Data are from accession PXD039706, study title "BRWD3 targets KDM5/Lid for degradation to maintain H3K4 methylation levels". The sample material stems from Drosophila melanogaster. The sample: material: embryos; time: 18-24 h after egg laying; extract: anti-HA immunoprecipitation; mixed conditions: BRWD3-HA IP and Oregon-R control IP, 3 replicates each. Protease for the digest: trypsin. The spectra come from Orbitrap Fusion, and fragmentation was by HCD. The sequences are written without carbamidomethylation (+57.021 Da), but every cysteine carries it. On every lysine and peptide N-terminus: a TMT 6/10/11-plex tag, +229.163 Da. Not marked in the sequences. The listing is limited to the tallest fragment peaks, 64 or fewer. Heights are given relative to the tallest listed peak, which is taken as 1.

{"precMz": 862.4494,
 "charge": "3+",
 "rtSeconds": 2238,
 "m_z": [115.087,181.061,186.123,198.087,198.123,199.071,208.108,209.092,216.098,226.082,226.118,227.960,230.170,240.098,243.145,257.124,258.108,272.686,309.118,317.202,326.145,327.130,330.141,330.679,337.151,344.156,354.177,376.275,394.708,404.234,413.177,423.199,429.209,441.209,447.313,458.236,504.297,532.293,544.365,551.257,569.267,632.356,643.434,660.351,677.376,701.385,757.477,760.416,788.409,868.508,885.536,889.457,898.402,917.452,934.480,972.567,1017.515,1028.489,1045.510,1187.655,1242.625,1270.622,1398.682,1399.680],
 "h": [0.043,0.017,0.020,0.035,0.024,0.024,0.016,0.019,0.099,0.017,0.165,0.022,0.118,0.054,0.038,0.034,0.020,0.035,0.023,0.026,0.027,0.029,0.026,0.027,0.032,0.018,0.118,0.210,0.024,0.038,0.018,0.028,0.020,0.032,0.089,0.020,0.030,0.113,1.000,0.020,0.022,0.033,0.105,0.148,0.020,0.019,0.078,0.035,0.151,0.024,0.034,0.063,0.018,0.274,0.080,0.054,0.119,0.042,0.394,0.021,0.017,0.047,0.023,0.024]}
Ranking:
#1 SSQQQEQPQQSQSQNVPAK: near certain
Modified residues: only the fixed ones | Formula: C101[13C]8H179N31[15N]2O39 | Backbone bonds with an ion: 16 of 18 | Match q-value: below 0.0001 | Protein match: Krueppel homolog 2 (Kr-h2, Q9V447) | Location: 22-40 | Protein's organism: Drosophila melanogaster | Observed mass: 2584.326 Da | Order not shown by the fragments: P8-Q9, S11-Q12
Annotated peaks: 544.365 y3, 1045.510 b7, 917.452 b6, 376.275 y1, 226.118 int. QP, 788.409 b5, 660.351 b4, 1017.515 a7, 354.177 int. QPQ, 230.170 intact tag, 532.293 b3, 643.434 y4, 216.098 int. SQ, 447.313 y2, 757.477 y5, 889.457 a6, 972.567 y7, 240.098 int. QE-H2O, 1270.622 b9, 1028.489 b7-NH3, 404.234 b2, 760.416 a5, 198.087 int. SQ-H2O, 272.686 y3^2+, 257.124 int. QQ, 885.536 y6, 632.356 a4, 441.209 int. PQQS, 504.297 a3, 326.145 int. SQQ-H2O, 330.141 int. SQN, 317.202 b1, 198.123 int. QP-CO, 868.508 y6-NH3, 1399.680 b10 M+1, 1398.682 b10, 569.267 int. PQQSQ, 1187.655 y9, 258.108 int. QE, 429.209 int. SQNV, 344.156 int. SQQ, 1242.625 a9